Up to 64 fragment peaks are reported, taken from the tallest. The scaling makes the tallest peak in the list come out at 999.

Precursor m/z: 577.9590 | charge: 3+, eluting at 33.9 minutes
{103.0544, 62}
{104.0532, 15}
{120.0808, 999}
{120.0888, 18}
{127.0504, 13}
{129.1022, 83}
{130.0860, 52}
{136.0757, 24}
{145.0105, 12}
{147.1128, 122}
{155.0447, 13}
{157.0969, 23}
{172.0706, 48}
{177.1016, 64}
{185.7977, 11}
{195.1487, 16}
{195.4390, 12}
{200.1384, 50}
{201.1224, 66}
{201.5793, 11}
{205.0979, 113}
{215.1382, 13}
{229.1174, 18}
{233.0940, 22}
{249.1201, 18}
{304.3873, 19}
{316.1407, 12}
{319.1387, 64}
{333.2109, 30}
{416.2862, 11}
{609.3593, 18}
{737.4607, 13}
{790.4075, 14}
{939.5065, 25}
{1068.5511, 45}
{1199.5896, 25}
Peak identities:
| m/z | ion |
|---|---|
| 104.0532 | M immonium |
| 120.0808 | F immonium |
| 129.1022 | y1-H2O |
| 130.0860 | y1-NH3 |
| 136.0757 | Y immonium |
| 147.1128 | y1 |
| 172.0706 | GN internal |
| 177.1016 | a2 |
| 201.1224 | IS internal |
| 205.0979 | b2 |
| 215.1382 | y4-NH3²⁺ |
| 233.0940 | TM internal |
| 319.1387 | b3 |
| 333.2109 | y3 |
| 609.3593 | y5 |
| 737.4607 | y6 |
| 939.5065 | y8 |
| 1068.5511 | y9 |
| 1199.5896 | y10 |
Putative IDs:
  FGNLTMESDKYISVK - 99%
Molecular formula: C77H122N18O25S
Calculated mass: 1730.8549 Da
Error: +0.1 ppm
Share of listed intensity explained: 85%
Measured neutral mass: 1730.855 Da
Order not shown by the fragments: F1-G2, L4-T5, S8-D9, Y11-I12, S13-V14

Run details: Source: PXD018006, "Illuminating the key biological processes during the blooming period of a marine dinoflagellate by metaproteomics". Sample origin: Prorocentrum donghaiense. Sample conditions: material: cells (field phytoplankton); setting: coastal sea, dinoflagellate bloom area; extract: tryptic peptides, high-pH reversed-phase fraction. Proteolysis: trypsin. The mass spectrometer used was Q Exactive HF, with HCD as the fragmentation method.